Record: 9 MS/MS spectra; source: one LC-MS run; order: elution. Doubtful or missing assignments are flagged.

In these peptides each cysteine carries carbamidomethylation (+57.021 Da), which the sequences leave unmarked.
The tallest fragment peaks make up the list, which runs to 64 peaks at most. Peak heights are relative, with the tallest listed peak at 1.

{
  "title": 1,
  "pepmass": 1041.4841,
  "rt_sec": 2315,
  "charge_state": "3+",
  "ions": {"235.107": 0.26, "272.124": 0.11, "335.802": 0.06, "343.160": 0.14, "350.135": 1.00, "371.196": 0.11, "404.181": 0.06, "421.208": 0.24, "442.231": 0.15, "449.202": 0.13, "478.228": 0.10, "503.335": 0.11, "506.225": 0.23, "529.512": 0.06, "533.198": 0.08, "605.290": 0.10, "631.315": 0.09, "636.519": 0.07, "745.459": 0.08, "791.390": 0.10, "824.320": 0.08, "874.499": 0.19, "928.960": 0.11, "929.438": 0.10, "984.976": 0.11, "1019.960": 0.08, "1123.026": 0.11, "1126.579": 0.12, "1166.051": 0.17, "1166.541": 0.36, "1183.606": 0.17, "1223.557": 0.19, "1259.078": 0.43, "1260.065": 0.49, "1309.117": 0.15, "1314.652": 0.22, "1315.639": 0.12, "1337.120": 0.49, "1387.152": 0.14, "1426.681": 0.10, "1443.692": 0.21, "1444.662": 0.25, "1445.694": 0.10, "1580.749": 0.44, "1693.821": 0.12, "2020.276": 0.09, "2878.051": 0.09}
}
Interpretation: YADVGVADSCVQYIHEMGHDEELSIKR via the M+1 peak
Confidence: high, 99%
Formula: C133H205N37O46S2
Theoretical neutral mass: 3120.4281 Da
From protein: 4Fe-4S binding domain protein (HMP0721_1831, E6MIJ6)
Residues: 376-402
Peaks accounted for: y4 = 503.335, y6 +EL = 745.459, y7 +E = 874.499, y9 +HD = 1126.579, y10 +G = 1183.606, y11 +M = 1314.652, y12 +E = 1443.692, y13 +H = 1580.749, y14 +I = 1693.821, y15(2+) +Y = 928.960, y19(2+) = 1166.051, y20(2+) +D = 1223.557, y21(2+) +A = 1259.078, y23(2+) +GV = 1337.120, b2 +YA = 235.107, b3 +D = 350.135, b4 +V = 449.202, b5 +G = 506.225, b6 +V = 605.290, y12-NH3 = 1426.681, a4 = 421.208, a5 = 478.228, int DVG = 272.124, int ADVG = 343.160

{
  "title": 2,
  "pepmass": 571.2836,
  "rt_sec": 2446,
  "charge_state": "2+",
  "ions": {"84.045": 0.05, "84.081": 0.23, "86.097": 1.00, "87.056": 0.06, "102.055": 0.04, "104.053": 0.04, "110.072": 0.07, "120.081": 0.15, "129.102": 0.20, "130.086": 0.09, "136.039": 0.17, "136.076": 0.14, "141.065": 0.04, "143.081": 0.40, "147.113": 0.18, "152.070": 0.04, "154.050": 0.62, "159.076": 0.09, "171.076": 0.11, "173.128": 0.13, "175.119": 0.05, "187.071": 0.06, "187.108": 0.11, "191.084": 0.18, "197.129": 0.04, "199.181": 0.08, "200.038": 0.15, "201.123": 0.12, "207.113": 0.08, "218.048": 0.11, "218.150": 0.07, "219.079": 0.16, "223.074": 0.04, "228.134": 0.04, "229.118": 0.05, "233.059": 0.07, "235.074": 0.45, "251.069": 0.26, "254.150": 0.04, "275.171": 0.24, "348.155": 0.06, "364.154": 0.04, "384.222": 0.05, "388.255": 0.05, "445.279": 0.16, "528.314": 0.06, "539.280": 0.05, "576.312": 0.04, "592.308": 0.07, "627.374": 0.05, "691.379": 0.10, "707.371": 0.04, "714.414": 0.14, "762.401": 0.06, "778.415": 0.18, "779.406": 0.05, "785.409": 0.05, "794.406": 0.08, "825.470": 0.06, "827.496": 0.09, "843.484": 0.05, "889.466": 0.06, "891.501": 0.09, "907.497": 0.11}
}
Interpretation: SM[+15.9949]LSVM[+31.9898]GLGAK
Confidence: medium, 80%
Peaks accounted for: y1 +K = 147.113, y2 +A = 218.150, y3 +G = 275.171, y4 +L = 388.255, y5 +G = 445.279, y7 +VM[+31.9898] = 707.371, y8 +S = 794.406, y9 +L = 907.497, b2 +SM[+15.9949] = 235.074, b3 +L = 348.155, y1-H2O = 129.102, y1-NH3 = 130.086, y2-NH3 = 201.123, b2-CH4SO = 171.076, precursor-CH4SO(2+) = 539.280, int GLG = 228.134, imm K-NH3 = 84.081, imm L/I = 86.097, imm M = 104.053

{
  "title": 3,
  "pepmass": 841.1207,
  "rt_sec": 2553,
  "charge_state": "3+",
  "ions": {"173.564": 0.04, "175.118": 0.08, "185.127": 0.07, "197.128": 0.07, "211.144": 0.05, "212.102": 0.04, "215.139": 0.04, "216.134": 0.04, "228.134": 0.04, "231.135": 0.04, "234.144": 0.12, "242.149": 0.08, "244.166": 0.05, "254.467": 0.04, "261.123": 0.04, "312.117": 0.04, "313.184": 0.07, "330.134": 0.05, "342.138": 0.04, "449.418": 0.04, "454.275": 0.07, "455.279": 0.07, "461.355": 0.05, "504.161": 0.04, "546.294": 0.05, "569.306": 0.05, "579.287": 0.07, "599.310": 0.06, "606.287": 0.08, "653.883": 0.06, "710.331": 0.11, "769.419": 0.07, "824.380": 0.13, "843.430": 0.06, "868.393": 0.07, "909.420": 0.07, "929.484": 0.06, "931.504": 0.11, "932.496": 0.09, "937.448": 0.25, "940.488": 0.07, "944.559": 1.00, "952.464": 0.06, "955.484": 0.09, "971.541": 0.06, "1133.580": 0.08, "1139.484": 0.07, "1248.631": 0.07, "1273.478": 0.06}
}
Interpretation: ALQEHMNLPVNNSKPIITMITR via the M+1 peak
Confidence: fairly high, 90%
Formula: C109H186N32O32S2
Theoretical neutral mass: 2519.3352 Da
From protein: Glycogen synthase (glgA, E6MEA2)
Residues: 280-301
Peaks accounted for: y1 +R = 175.118, y8 = 944.559, y17(2+) = 971.541, b2 +AL = 185.127, b3 +Q = 313.184, b5 +EH = 579.287, b6 +M = 710.331, b7 +N = 824.380, b8 +L = 937.448, b10 +PV = 1133.580, int PV = 197.128, int LP = 211.144, int IT = 215.139, int SK = 216.134, int NL = 228.134, int LQ = 242.149

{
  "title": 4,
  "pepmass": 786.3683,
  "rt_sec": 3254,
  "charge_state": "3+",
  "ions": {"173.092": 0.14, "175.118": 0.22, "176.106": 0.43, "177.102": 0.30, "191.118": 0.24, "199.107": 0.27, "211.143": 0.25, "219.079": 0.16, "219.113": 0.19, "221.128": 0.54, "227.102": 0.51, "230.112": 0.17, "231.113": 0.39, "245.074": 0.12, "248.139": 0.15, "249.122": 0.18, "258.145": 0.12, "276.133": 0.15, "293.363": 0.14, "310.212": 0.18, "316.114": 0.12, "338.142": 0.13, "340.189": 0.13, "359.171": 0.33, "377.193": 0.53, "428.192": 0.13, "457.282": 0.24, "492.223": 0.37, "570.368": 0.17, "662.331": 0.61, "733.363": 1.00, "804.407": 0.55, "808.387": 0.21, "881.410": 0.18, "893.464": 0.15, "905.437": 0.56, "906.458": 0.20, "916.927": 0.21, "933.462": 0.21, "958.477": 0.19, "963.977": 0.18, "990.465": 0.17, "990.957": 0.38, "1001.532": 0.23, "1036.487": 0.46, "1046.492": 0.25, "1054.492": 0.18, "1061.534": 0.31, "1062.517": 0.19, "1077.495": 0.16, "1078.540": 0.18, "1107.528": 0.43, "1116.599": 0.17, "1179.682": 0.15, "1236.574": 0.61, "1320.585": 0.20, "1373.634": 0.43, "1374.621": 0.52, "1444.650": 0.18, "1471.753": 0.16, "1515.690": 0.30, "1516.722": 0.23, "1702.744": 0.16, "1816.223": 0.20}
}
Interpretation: FTQFAM[+15.9949]VAAHEAMTAAGLDMAR via the M+1 peak
Confidence: high, 98%
Formula: C101H158N28O31S3
Theoretical neutral mass: 2355.0810 Da
From protein: 3-oxoacyl-[acyl-carrier-protein] synthase 2 (fabF, E6MHX3)
Residues: 74-95
Peaks accounted for: y1 +R = 175.118, y3 +MA = 377.193, y4 +D = 492.223, y6 +GL = 662.331, y7 +A = 733.363, y8 +A = 804.407, y9 +T = 905.437, y10 +M = 1036.487, y11 +A = 1107.528, y12 +E = 1236.574, y13 +H = 1373.634, y14 +A = 1444.650, y15 +A = 1515.690, y17(2+) +M[+15.9949]V = 881.410, y18(2+) +A = 916.927, y20(2+) +QF = 1054.492, b2 +FT = 249.122, b12 = 1320.585, b19(2+) = 990.465, b2-H2O = 231.113, b3-H2O = 359.171, a2 = 221.128, int TA = 173.092, int FA-CO = 191.118, int AM[+15.9949] = 219.079, int FA = 219.113, int TQ = 230.112, int QF-CO = 248.139, int QF = 276.133

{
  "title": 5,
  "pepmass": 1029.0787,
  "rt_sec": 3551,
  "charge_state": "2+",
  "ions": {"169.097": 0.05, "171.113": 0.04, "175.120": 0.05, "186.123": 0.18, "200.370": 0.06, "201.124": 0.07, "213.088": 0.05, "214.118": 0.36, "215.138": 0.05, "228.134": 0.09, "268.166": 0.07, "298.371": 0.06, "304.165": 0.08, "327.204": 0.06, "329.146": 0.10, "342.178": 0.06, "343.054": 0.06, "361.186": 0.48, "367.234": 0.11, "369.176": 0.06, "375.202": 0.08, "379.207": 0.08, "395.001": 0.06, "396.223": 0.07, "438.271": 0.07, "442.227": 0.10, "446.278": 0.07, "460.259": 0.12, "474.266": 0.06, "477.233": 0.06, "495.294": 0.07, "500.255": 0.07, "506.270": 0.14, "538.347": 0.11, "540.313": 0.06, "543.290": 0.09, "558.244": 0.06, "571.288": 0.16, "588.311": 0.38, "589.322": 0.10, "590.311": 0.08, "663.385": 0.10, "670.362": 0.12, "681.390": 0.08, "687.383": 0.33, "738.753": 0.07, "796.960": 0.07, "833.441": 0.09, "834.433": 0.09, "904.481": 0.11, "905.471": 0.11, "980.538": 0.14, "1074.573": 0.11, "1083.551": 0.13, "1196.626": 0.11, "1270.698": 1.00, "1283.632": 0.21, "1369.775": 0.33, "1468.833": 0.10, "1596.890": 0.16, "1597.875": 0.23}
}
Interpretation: NVFVGAVVPVAVAGSVIADGSK via the M+1 peak
Confidence: high, 99%
Formula: C93H154N24O28
Theoretical neutral mass: 2055.1364 Da
From protein: Phenylalanine--tRNA ligase beta subunit (pheT, E6MEZ8)
Residues: 82-103
Peaks accounted for: y5 = 477.233, y6 +I = 590.311, y9 +GSV = 833.441, y10 +A = 904.481, y12 +AV = 1074.573, y14 +PV = 1270.698, y15 +V = 1369.775, y16 +V = 1468.833, y18 +GA = 1596.890, b2 +NV = 214.118, b3 +F = 361.186, b4 +V = 460.259, b6 +GA = 588.311, b7 +V = 687.383, b5-NH3 = 500.255, b6-NH3 = 571.288, b7-NH3 = 670.362, a2 = 186.123, int AV = 171.113, int VGA = 228.134, int PVA = 268.166, int FVG = 304.165, int VGAV = 327.204, int AVVP = 367.234, int FVGA = 375.202, int PVAVA = 438.271, int PVAVAG = 495.294

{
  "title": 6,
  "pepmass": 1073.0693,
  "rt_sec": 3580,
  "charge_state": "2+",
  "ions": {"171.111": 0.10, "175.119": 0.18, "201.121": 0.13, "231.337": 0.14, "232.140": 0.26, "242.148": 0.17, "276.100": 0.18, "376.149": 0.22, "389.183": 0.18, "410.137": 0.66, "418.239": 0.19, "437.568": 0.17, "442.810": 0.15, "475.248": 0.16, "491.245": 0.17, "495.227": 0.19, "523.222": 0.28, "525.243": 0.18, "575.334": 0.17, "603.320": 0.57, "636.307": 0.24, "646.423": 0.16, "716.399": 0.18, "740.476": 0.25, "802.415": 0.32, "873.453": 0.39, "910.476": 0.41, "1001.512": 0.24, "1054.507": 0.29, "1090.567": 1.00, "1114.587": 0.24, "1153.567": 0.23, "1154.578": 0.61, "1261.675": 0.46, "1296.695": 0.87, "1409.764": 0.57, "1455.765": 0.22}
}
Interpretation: MYDIIVIGGGPAGLAAAVEAQK via the M+1 peak
Confidence: fairly high, 90%
Formula: C96H158N24O29S
Theoretical neutral mass: 2143.1347 Da
From protein: Pyridine nucleotide-disulfide oxidoreductase (HMP0721_2297, E6MJW2)
Residues: 1-22
Peaks accounted for: y4 = 475.248, y7 +AAV = 716.399, y15 = 1296.695, y16 +I = 1409.764, b3 +MYD = 410.137, b4 +I = 523.222, b5 +I = 636.307, b10-H2O = 1001.512, a4 = 495.227, int AGL = 242.148

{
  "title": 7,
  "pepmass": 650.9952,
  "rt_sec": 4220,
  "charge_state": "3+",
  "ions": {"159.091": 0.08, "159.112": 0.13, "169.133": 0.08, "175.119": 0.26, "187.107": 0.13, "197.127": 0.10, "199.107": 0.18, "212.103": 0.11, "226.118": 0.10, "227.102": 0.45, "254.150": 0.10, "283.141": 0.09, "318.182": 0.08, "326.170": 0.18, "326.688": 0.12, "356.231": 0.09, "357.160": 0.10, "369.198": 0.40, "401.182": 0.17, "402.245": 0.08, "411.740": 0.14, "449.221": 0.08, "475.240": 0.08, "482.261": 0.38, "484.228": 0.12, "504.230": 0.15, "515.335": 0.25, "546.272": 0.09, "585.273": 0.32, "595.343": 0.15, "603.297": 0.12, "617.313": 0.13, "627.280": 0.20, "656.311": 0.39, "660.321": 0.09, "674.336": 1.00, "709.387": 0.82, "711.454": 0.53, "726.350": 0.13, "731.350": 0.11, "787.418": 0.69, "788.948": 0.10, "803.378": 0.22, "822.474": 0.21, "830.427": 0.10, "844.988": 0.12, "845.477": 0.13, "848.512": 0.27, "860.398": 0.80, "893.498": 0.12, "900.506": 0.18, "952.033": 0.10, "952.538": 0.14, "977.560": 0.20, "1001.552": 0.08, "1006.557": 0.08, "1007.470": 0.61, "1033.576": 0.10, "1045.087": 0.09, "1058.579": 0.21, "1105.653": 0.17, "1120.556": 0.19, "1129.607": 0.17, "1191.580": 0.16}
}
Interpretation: VGPGAMFVAIFGFATDGHR via the M+1 peak
Confidence: high, 99%
Formula: C90H132N24O23S
Theoretical neutral mass: 1948.9618 Da
From protein: UDP-N-acetylmuramyl-tripeptide synthetase (murE, E6MGL1)
Residues: 59-77
Peaks accounted for: y1 +R = 175.119, y3 +GH = 369.198, y4 +D = 484.228, y5 +T = 585.273, y6 +A = 656.311, y7 +F = 803.378, y8 +G = 860.398, y9 +F = 1007.470, y10 +I = 1120.556, y11 +A = 1191.580, b3 +VGP = 254.150, b7 = 660.321, b9 +VA = 830.427, int GPG = 212.103, int PGA = 226.118, int GPGA = 283.141, int FVA = 318.182, int PGAM = 357.160, int AMFV = 449.221, int PGAMF = 504.230, int PGAMFV = 603.297

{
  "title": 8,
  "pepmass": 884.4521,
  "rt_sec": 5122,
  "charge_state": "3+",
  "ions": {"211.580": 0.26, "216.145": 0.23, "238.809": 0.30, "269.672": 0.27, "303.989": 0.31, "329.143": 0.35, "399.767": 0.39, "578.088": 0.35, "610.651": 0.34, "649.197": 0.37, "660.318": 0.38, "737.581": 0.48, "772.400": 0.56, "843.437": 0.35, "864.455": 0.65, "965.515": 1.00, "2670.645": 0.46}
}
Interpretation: AGAAM[+15.9949]VIAALVAEGESEVTGLQYIDR via the M+1 peak
Confidence: low, 60%
Peaks accounted for: y7 = 864.455, y8 +T = 965.515, b9 = 772.400

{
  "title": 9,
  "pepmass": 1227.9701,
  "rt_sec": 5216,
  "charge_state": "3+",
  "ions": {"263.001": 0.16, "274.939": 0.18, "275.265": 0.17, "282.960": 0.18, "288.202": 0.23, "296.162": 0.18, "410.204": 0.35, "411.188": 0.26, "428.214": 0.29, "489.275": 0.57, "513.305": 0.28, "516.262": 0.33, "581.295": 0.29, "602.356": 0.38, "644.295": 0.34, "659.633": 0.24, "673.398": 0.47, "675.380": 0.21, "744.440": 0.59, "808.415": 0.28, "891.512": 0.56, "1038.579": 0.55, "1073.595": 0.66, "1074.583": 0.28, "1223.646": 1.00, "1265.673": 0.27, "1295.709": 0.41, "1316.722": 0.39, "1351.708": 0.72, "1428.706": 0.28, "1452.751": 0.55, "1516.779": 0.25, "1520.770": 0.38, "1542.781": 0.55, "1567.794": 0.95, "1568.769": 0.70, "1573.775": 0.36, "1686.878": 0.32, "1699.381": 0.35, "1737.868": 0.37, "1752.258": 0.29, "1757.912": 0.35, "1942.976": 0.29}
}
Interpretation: VAITQEADAIFREELANAGIDTGAGQFFAALSNLR via the M+2 peak
Confidence: fairly high, 90%
Formula: C162H255N45O53
Theoretical neutral mass: 3678.8642 Da
From protein: GMP synthase [glutamine-hydrolyzing] (guaA, E6MDI1)
Residues: 425-459
Peaks accounted for: y2 +LR = 288.202, y4 +SN = 489.275, y5 +L = 602.356, y6 +A = 673.398, y7 +A = 744.440, y8 +F = 891.512, y9 +F = 1038.579, y11 +GQ = 1223.646, y13 +GA = 1351.708, y14 +T = 1452.751, y15 +D = 1567.794, y17 +GI = 1737.868, b5 = 513.305, b14 = 1573.775, b15 +L = 1686.878, b16 +A = 1757.912, b18 +NA = 1942.976, int ELAN = 428.214

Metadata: Organisms in this study: Anaerostipes caccae and Pseudoramibacter alactolyticus. Proteomics of the chain-elongating bacteria Pseudoramibacter alactolyticus and Anaerostipes caccae grown on lactate with added acetate. For P. alactolyticus, the effect of leaving out acetate on the soluble proteome was also tested by comparing cultures grown on lactate with and without acetate. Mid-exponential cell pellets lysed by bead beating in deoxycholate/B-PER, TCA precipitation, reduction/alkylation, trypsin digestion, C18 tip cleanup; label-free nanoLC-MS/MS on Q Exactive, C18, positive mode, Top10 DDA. Sample conditions: material: cells; time: mid-exponential phase. Digestion: trypsin. Fragmentation by HCD; spectra measured on Q Exactive.